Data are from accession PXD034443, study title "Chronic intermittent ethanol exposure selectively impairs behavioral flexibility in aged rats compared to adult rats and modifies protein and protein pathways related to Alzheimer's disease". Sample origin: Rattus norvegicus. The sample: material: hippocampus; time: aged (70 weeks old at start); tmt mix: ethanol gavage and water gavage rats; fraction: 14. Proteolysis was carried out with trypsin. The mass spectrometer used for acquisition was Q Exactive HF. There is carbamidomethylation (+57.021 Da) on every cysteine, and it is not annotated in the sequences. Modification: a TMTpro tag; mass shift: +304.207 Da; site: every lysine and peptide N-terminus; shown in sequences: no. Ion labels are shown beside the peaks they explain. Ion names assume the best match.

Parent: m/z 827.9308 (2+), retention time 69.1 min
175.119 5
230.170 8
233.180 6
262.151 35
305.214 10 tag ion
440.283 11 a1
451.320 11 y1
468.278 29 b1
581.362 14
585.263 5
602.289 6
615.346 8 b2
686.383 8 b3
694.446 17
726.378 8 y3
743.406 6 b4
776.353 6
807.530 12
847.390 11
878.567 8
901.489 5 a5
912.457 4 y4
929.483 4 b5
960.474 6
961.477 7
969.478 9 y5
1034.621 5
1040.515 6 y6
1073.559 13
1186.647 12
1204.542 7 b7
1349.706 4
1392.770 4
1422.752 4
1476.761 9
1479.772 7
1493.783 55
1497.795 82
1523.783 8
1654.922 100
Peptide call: YFAGWCDK (prob. 99%)
PTMs: only the fixed ones
Chemical formula: C65[13C]14H113N13[15N]4O19S
Calculated monoisotopic mass: 1653.8470 Da
Error: +0.0 ppm
Cleavages seen: 6 of 7
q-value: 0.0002
Measured neutral mass: 1653.847 Da
Order not fixed by the main ion series: C6-D7
Probably mixed in: YLLLASSPQDSR [z=2] - y1 = 175.119, y2 = 262.151, b2 = 581.362, y5 = 602.289, b3 = 694.446, y7 = 776.353, b4 = 807.530, y8 = 847.390, b5 = 878.567, y9 = 960.474, y10 = 1073.559, y11 = 1186.647, b10 = 1392.770